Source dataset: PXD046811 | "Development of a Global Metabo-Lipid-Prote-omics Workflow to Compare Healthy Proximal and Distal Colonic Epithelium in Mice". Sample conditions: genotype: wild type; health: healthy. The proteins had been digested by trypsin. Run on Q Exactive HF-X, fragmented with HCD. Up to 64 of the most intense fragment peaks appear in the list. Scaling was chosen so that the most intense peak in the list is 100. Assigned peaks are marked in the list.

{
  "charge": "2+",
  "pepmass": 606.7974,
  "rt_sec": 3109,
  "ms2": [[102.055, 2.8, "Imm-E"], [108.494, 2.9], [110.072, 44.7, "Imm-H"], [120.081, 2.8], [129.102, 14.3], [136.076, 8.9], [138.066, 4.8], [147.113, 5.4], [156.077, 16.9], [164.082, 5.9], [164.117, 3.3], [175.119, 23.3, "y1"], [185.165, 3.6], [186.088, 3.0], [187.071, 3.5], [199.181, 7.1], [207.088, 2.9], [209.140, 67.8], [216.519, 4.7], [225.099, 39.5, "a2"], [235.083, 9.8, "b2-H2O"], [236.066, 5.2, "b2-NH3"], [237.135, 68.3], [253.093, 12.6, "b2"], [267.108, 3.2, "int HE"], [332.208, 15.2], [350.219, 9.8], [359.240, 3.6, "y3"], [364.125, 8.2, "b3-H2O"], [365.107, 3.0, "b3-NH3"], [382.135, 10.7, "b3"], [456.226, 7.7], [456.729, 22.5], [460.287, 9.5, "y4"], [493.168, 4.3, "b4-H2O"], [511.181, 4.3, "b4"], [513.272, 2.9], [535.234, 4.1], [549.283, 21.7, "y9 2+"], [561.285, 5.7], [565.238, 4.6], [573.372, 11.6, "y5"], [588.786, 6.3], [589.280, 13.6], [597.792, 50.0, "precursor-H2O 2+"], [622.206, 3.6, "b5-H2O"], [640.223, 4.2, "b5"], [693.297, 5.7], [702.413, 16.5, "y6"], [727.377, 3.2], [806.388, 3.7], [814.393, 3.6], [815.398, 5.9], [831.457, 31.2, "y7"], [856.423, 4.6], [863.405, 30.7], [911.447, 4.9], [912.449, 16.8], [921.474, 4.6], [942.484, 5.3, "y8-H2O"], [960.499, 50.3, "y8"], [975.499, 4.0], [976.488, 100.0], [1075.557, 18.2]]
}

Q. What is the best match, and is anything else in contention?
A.
* N(deam)HEEEITALR: 99%

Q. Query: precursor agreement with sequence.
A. The calculated m/z is 606.7964, so the error is +1.7 ppm.

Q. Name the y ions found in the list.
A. y1, y3, y4, y5, y6, y7, y8 and y9.